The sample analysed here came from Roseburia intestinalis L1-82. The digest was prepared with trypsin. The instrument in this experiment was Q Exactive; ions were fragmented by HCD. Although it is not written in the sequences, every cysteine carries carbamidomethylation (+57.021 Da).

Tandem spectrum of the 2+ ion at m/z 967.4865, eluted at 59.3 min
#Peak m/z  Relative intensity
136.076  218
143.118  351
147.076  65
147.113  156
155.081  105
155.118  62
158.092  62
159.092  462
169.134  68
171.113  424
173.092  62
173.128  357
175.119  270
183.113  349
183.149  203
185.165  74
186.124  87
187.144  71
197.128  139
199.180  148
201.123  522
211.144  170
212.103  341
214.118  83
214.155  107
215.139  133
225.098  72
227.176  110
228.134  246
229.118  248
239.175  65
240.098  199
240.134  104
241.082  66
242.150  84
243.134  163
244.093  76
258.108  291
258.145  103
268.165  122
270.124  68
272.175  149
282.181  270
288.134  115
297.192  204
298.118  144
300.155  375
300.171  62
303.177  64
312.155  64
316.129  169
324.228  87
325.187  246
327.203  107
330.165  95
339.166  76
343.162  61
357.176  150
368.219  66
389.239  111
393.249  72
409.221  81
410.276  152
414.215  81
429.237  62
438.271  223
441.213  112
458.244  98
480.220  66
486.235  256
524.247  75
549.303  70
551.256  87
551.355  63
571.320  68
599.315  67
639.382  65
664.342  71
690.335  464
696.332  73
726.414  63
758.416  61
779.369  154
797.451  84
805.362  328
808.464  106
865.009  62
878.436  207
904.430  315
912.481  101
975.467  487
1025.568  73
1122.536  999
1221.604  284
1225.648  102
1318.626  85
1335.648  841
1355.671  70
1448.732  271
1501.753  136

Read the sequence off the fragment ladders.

Neutral mass 1932.958 Da (precursor m/z 967.4865, 2+).

y-ion ladder, read starting at the C-terminus, from H2O plus a proton (19.018):
y1 175.119: +156.101 = R
y2 303.177: +128.058 = Q
y? 690.335: +387.158 = residues not identified by this step
y? 805.362: +115.027 = D
y? 904.430: +99.068 = V
y? 975.467: +71.037 = A
y? 1122.536: +147.069 = F
y? 1221.604: +99.068 = V
y? 1335.648: +114.044 = N
y? 1448.732: +113.084 = L/I
Delta (MH+ - last y): 485.23 = residues not identified by this step

Reading from the N-terminal end, the b series starts at a proton (1.007):
b2 171.113: +170.106 = maybe A + V, or G + L/I; order not shown
b3 300.155: +129.042 = E
b4 486.235: +186.080 = W
b5 599.315: +113.080 = L/I

Reading, N- to C-terminus: (170.106 Da)EWLNVFAVD(387.158 Da)QR (unresolved stretches are given as masses). Read L as L or I.

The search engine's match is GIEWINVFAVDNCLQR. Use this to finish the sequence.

170.106 Da is GI, whose residues add up to 170.106.
387.158 Da is NC(cam)L, whose residues add up to 387.158.
The whole peptide comes to 1932.952 Da, against 1932.958 measured.

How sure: high, 99%
Annotated peaks: a2 = 143.12; y1-NH3 = 158.09; imm(W) = 159.09; b2 = 171.11; y1 = 175.12; b3 = 300.16; y2 = 303.18; int(INV) = 327.20; int(WIN) = 414.22; b4 = 486.24; a5 = 571.32; b5 = 599.32; y5 = 690.34; b6-NH3 = 696.33; y6 = 805.36; y7 = 904.43; y8 = 975.47; y9 = 1122.54; y10 = 1221.60; y11-NH3 = 1318.63; y11 = 1335.65; y12 = 1448.73